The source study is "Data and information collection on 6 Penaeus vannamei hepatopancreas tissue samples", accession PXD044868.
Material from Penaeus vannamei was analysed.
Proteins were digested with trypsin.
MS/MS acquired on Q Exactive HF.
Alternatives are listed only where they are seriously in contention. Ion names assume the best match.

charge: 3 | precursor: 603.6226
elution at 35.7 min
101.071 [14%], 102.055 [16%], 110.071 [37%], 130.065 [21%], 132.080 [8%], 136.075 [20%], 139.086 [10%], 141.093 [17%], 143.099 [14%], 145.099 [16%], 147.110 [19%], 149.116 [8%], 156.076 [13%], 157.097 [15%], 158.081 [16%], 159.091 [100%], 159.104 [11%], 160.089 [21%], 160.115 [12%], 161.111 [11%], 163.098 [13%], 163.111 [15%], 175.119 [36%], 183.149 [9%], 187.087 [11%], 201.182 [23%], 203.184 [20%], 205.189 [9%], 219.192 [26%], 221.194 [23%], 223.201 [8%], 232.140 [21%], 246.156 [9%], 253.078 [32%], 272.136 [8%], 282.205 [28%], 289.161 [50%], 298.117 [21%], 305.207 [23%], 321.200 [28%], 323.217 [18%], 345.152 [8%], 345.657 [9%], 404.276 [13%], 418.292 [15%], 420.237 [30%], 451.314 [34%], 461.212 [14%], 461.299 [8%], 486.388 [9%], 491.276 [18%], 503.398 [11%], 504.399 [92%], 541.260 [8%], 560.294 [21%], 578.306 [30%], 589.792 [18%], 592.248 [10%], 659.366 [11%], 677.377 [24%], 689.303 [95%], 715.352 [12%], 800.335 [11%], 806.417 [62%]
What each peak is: 175.119: y1 | 289.161: y2 | 461.212: y4 | 592.248: y5 | 689.303: y6 | 345.152: y6²⁺ | 420.237: b1 | 491.276: b2 | 578.306: b3 | 677.377: b4 | 806.417: b5 | 272.136: y2-NH3 | 800.335: y7-NH3 | 560.294: b3-H2O | 659.366: b4-H2O | 101.071: imm Q | 102.055: imm E | 159.091: imm W
Top hit: [iTRAQ8plex]-DASVEWQPMGDNR
Est. probability: 0.99
Modifications: an iTRAQ 8-plex tag on the N-terminus
Chemical formula: C69[13C]7H117N22[15N]O26S
Calculated monoisotopic mass: 1807.8466 Da
Error: -0.3 ppm
Backbone bonds with an ion: 10 of 12
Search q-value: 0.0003
From protein: Neuroglian (C7M84_016522, A0A3R7PG69)
Residues: 628-640
Taxon: Penaeus vannamei
Measured neutral mass: 1807.846 Da
Order taken from the database: W6-Q7, G10-D11